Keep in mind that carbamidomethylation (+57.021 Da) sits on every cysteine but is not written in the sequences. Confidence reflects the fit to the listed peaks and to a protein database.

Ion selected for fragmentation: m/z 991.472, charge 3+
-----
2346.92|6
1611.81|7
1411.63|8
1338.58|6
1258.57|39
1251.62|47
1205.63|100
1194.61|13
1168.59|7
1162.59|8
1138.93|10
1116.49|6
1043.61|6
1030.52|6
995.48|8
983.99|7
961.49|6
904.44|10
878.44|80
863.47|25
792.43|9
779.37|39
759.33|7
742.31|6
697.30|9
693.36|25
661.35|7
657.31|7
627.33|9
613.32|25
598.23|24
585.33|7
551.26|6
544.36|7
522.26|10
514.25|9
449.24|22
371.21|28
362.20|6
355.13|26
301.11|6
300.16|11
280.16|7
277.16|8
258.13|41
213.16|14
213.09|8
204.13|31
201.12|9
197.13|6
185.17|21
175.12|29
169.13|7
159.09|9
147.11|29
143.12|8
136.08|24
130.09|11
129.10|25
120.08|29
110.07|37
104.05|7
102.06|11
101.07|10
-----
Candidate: QEASM[Oxidation]TILDEVTLNCGPSFAVMLSSQK - very likely
Mods: oxidation on M5
Protein: Kinesin-like protein (Tb10.61.1750, Q388B7)
Organism: Trypanosoma brucei
Neutral mass: 2971.394 Da
What each peak is: 1205.63 is y22++; 1251.62 is y12+; 147.11 is y1+; 120.08 is F immonium; 863.47 is y8+; 693.36 is y6+; 129.10 is y1-H2O+; 449.24 is y4+; 1194.61 is y11+; 102.06 is E immonium; 130.09 is y1-NH3+; 101.07 is a1+; 792.43 is y7+; 104.05 is M immonium; 759.33 is b7-H2O+; 362.20 is y3+; 1116.49 is b10-H2O+

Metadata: Organism: Trypanosoma brucei. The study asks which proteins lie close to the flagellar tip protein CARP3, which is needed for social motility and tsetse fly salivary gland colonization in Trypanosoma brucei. Experimental condition: material: cells; time: bloodstream form. For digestion, trypsin was used. Data were collected on Q Exactive. Charge deconvolution was applied to those fragments whose charge was readable.